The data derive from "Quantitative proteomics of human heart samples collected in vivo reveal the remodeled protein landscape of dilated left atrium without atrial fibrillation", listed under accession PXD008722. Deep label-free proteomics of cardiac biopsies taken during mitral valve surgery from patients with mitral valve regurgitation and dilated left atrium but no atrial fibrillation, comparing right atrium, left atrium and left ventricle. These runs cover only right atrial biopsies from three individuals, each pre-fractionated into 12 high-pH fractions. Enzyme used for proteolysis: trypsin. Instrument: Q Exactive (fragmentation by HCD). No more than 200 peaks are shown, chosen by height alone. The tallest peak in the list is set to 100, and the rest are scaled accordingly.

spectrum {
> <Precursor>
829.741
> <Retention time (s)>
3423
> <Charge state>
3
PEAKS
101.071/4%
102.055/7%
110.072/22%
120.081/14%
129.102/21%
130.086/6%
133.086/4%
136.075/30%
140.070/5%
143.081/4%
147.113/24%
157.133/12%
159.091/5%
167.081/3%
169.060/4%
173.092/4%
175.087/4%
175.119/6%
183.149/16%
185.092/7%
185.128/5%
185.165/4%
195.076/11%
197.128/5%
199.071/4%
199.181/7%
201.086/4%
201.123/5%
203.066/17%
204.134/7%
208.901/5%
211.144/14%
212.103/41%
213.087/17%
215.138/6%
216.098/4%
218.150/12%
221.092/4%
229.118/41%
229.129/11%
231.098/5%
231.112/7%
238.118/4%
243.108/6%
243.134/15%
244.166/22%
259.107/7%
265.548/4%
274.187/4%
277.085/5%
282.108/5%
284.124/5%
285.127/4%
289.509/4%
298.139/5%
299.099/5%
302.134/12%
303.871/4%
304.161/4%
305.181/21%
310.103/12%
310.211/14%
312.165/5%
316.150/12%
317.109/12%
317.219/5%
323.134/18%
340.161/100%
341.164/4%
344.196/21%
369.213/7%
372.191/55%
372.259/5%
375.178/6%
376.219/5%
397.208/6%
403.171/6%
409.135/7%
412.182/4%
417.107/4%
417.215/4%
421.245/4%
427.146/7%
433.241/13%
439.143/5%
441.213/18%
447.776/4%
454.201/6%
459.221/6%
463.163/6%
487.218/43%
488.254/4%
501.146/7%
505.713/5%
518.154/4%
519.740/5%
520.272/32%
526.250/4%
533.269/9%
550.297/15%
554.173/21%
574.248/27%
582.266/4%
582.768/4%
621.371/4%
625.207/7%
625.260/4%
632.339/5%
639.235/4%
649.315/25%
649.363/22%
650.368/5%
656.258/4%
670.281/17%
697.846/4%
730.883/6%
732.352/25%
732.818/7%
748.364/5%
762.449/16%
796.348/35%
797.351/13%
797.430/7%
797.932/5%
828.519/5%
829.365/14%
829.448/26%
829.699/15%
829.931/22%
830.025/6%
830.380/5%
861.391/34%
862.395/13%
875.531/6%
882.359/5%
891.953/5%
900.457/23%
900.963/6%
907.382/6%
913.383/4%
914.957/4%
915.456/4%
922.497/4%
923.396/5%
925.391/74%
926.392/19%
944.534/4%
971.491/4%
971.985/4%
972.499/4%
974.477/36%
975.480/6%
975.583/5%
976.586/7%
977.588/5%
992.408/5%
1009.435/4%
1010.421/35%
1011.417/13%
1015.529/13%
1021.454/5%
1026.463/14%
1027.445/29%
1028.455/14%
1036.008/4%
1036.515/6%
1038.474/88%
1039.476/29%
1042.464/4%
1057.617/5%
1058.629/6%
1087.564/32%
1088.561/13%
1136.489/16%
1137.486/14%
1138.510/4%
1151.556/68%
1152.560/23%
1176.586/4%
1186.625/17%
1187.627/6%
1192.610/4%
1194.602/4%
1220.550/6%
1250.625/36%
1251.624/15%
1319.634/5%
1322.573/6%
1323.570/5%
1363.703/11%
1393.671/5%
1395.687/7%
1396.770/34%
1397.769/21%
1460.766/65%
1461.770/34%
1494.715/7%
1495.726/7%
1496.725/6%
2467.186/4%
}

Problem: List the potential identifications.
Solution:
- (-17.03)-QFIDSNPNQPLVILEM(+15.99)ESGASAK - 0.99

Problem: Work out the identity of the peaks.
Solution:
imm. Q: 101.07
imm. E: 102.06
imm. F: 120.08
y1-H2O: 129.10
y1-NH3: 130.09
y1: 147.11
int PL-CO: 183.15
y2-NH3: 201.12
int DS: 203.07
int PL: 211.14
int NP: 212.10
int LE-CO: 215.14
int SGA: 216.10
y2: 218.15
int ID: 229.12
a2: 231.11
int NQ: 243.11
int LE: 243.13
b2: 259.11
int EM(+15.99): 277.09
int IDS-H2O: 298.14
int DSN-H2O: 299.10
y3: 305.18
int PLV: 310.21
int IDS: 316.15
int DSN: 317.11
int PNQ: 340.16
int PNQ iso1: 341.16
a3: 344.20
b3: 372.19
y4: 376.22
y5: 433.24
int NPNQ: 454.20
a4: 459.22
b4: 487.22
y10^2: 519.74
y6: 520.27
int PNQPL: 550.30
b5: 574.25
y7: 649.32
int PNQPLV: 649.36
int PNQPLV iso1: 650.37
b6-H2O: 670.28
y14^2: 730.88
y8-CH4SO: 732.35
y8: 796.35
y8 iso1: 797.35
y9-CH4SO: 861.39
y9-CH4SO iso1: 862.40
b8-NH3: 882.36
y17-NH3^2: 891.95
y17^2: 900.46
y17^2 iso1: 900.96
y9-H2O: 907.38
y9: 925.39
y9 iso1: 926.39
y10-CH4SO: 974.48
y10-CH4SO iso1: 975.48
b9-H2O: 1009.44
b9-NH3: 1010.42
b9-NH3 iso1: 1011.42
y10-NH3: 1021.45
b9: 1027.45
b9 iso1: 1028.46
y10: 1038.47
y10 iso1: 1039.48
y11-CH4SO: 1087.56
y11-CH4SO iso1: 1088.56
y11: 1151.56
y11 iso1: 1152.56
y12-CH4SO: 1186.63
y12-CH4SO iso1: 1187.63
b11-NH3: 1220.55
y12: 1250.63
y12 iso1: 1251.62
b12-NH3: 1319.63
y13: 1363.70
y14-CH4SO: 1396.77
y14-CH4SO iso1: 1397.77
y14: 1460.77
y14 iso1: 1461.77

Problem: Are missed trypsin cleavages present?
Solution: No missed cleavages.

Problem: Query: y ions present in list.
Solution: y1, y2, y3, y4, y5, y6, y7, y8, y9, y10, y11, y12, y13, y14 and y17.

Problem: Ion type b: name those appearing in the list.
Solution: b2, b3, b4, b5 and b9.